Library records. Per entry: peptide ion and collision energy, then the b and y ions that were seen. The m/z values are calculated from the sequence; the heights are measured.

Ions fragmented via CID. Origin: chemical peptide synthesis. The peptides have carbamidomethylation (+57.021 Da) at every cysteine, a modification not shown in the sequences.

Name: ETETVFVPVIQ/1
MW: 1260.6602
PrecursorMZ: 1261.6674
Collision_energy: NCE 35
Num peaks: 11
456.282 999 y4
555.350 100 y5
560.256 50 b5
702.419 150 y6
707.325 100 b6
801.487 20 y7
806.393 460 b7
902.535 30 y8
903.446 40 b8
1002.514 210 b9
1115.598 539 b10

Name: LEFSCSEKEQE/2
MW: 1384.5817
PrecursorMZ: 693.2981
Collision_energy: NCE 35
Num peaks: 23
243.134 130 b2
276.119 50 y2
390.202 70 b3
405.162 10 y3
455.185 30 y7++
477.234 40 b4
498.701 40 y8++
533.257 160 y4
555.742 120 b9++
572.235 380 y9++
619.772 999 b10++
636.756 60 y10++
637.265 100 b5
662.299 140 y5
724.297 20 b6
749.331 170 y6
853.340 110 b7
909.362 140 y7
981.435 140 b8
996.394 300 y8
1110.477 270 b9
1143.462 250 y9
1238.536 110 b10

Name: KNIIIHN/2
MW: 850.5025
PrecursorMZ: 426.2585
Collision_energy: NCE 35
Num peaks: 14
133.061 70 y1
235.160 30 b4++
243.145 100 b2
270.120 350 y2
356.229 100 b3
360.232 919 b6++
362.211 10 y6++
383.204 250 y3
469.313 110 b4
496.288 270 y4
582.397 819 b5
609.372 320 y5
719.456 290 b6
723.415 999 y6

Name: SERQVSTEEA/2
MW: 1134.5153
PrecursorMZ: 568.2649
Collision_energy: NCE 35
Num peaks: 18
217.082 30 b2
219.098 70 y2
348.140 60 y3
373.183 50 b3
449.188 130 y4
459.220 140 b8++
460.228 20 y8++
501.242 250 b4
523.741 999 b9++
524.749 589 y9++
536.220 450 y5
600.310 569 b5
635.288 40 y6
687.342 230 b6
763.347 30 y7
788.390 180 b7
917.432 500 b8
919.448 40 y8

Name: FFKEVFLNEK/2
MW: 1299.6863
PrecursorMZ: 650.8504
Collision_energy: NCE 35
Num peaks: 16
276.155 60 y2
295.144 60 b2
375.213 30 y6++
390.198 150 y3
423.239 60 b3
503.782 999 y8++
552.282 230 b4
577.316 240 y9++
749.419 480 y6
798.419 80 b6
878.462 819 y7
911.503 110 b7
1006.557 400 y8
1025.546 30 b8
1153.625 20 y9
1154.588 70 b9

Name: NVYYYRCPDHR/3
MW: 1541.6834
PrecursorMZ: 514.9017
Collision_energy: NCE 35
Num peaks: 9
214.119 90 b2
312.178 80 y2
377.182 40 b3
502.230 60 y7++
583.762 110 y8++
616.264 10 b9++
665.293 999 y9++
714.828 20 y10++
1019.440 30 b7

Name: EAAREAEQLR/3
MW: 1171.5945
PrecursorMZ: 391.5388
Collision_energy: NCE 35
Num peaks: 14
175.119 101 y1
201.087 25 b2
208.634 76 y3++
273.156 126 y4++
288.203 228 y2
308.674 76 y5++
379.177 25 b7++
416.262 847 y3
443.207 25 b8++
451.246 89 y7++
486.765 76 y8++
522.283 25 y9++
545.304 999 y4
616.341 25 y5

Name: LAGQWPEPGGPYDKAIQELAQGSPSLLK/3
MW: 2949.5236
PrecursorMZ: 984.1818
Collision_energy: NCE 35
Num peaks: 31
370.208 10 b4
556.288 90 b5
557.366 60 y5
644.398 40 y6
701.419 90 y7
748.862 20 b14++
782.383 50 b7
791.962 20 y15++
829.478 70 y8
840.923 30 b16++
849.475 20 y16++
900.515 110 y9
904.952 40 b17++
936.457 20 b9
969.473 30 b18++
1013.599 50 y10
1026.015 40 b19++
1061.534 50 b20++
1085.081 240 y21++
1125.563 70 b21++
1142.642 50 y11
1149.602 30 y22++
1154.074 40 b22++
1198.129 999 y23++
1253.595 30 b12
1270.700 70 y12
1291.168 170 y24++
1346.174 20 b26++
1355.198 10 y25++
1383.784 20 y13
1402.716 30 b27++

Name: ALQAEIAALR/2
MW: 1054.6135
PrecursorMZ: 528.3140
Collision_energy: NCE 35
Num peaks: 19
175.119 90 y1
185.128 90 b2
272.184 20 y5++
288.203 250 y2
313.187 230 b3
359.240 709 y3
384.224 180 b4
430.277 539 y4
436.253 999 y8++
492.795 50 y9++
513.267 260 b5
543.361 420 y5
626.351 330 b6
672.404 390 y6
697.388 549 b7
743.441 769 y7
768.425 210 b8
871.500 290 y8
881.509 210 b9

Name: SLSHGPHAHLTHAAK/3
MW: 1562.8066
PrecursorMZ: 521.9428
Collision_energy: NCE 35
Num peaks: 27
201.123 60 b2
218.150 20 y2
288.155 20 b3
289.187 20 y3
358.677 30 b7++
389.222 110 y7++
394.196 40 b8++
425.214 150 b4
426.246 220 y4
462.725 130 b9++
482.236 40 b5
493.270 140 y9++
527.294 50 y5
541.796 90 y10++
569.791 20 b11++
570.307 410 y11++
579.289 30 b6
638.837 340 y12++
640.378 160 y6
673.839 170 b13++
682.353 999 y13++
709.358 539 b14++
716.347 50 b7
777.437 40 y7
787.385 60 b8
848.474 10 y8
1139.607 10 y11

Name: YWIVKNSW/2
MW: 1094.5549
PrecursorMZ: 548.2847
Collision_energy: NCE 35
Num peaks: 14
205.097 50 y1
292.129 20 y2
350.150 729 b2
406.172 20 y3
446.240 20 b7++
463.234 180 b3
466.753 20 y7++
534.267 190 y4
562.302 40 b4
633.336 410 y5
746.420 999 y6
804.440 20 b6
891.472 100 b7
932.499 20 y7

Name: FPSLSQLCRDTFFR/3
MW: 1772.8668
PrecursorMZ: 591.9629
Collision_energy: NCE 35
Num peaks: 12
245.128 64 b2
332.160 11 b3
445.245 11 b4
501.235 32 y7++
557.777 32 y8++
570.303 43 y4
602.793 11 b10++
621.806 43 y9++
665.322 298 y10++
721.864 138 y11++
765.380 999 y12++
813.906 287 y13++

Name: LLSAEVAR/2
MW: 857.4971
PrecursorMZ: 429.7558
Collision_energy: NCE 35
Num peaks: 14
227.175 350 b2
246.156 20 y2
314.207 50 b3
316.672 20 y6++
345.224 40 y3
373.214 30 y7++
385.245 40 b4
474.267 60 y4
514.287 20 b5
545.304 70 y5
613.356 10 b6
632.336 999 y6
684.393 10 b7
745.420 30 y7